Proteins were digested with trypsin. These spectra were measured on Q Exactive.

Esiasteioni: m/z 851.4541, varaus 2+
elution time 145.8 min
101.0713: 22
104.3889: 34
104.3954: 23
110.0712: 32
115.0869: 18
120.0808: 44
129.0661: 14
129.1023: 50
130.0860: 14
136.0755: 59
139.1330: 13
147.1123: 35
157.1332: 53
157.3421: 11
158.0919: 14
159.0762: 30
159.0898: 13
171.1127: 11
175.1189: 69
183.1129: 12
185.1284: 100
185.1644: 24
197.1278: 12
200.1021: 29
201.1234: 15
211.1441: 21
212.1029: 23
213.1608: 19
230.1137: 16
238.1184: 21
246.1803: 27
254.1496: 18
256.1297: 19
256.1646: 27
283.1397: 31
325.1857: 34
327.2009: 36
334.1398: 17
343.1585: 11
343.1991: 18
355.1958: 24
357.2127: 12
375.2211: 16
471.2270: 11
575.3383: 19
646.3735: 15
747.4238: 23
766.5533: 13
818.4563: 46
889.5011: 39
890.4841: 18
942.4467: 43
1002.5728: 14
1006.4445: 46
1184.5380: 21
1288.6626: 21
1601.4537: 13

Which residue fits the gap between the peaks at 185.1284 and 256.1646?
The spacing of 71.0362 matches alanine (A), whose residue mass is 71.0371.

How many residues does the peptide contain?
It contains 18 residues.

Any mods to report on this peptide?
Modifications to report: none.

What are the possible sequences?
LAASAGNDLAATATVEVK [almost certain]

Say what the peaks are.
  147.1123 y1
  246.1803 y2
  375.2211 y3
  575.3383 y5
  646.3735 y6
  747.4238 y7
  818.4563 y8
  889.5011 y9
  1002.5728 y10
  1288.6626 y13
  185.1284 b2
  256.1646 b3
  343.1991 b4
  129.1023 y1-H2O
  130.0860 y1-NH3
  357.2127 y3-H2O
  325.1857 b4-H2O
  157.1332 a2
  212.1029 internal-AAS-H2O
  230.1137 internal-AAS
  343.1585 internal-NDL

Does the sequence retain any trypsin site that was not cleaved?
No missed cleavages.

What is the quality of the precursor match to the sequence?
Computed m/z 851.4545, giving -0.5 ppm error.

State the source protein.
Alanine--tRNA ligase (alaS, Q7WHL6), residues 750 to 767.